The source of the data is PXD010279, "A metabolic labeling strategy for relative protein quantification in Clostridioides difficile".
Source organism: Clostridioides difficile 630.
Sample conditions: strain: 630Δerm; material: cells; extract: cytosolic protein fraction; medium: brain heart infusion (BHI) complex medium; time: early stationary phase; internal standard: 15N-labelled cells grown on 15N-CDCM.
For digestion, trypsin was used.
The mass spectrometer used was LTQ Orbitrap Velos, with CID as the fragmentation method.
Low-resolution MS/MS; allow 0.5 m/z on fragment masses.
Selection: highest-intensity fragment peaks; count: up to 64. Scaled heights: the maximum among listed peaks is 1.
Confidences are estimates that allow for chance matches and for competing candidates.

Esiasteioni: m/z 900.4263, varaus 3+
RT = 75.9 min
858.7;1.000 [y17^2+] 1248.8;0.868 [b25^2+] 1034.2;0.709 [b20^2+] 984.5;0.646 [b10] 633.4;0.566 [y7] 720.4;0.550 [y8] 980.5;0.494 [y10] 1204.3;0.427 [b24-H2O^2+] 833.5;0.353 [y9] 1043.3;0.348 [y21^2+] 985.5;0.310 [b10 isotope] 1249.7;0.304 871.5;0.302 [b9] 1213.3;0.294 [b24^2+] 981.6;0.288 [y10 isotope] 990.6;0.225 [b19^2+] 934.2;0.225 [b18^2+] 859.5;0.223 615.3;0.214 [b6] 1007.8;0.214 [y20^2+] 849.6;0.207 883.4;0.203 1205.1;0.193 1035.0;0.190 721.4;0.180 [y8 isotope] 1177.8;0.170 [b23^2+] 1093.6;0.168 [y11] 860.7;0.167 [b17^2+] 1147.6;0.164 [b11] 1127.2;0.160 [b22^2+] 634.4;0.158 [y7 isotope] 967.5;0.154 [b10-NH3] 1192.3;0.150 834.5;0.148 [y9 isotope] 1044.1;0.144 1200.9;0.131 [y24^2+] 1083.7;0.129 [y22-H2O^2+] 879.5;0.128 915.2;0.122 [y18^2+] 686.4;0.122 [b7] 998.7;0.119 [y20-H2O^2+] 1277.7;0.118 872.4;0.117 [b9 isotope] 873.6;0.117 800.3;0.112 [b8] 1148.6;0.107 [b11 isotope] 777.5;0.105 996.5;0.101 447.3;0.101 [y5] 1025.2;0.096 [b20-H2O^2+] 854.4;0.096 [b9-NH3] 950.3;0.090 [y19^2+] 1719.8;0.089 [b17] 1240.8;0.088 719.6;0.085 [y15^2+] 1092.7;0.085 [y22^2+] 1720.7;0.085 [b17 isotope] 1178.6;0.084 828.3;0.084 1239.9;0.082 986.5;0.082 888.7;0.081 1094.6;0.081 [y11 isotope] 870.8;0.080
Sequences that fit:
1. AEVTDVANAIYDGTDAIM(+15.99)LSGETAAGK (near certain, 99%)
Elemental formula: C113H183N29O45S; Error: -2.7 ppm; Explained intensity: 80%; Protein match: Pyruvate kinase (pyk, Q180P2); Organism: Clostridioides difficile; Measured neutral mass: 2698.257 Da; Order not shown by the fragments: A1-V3, T4-D5, G13-A16, G21-E22, G26-K27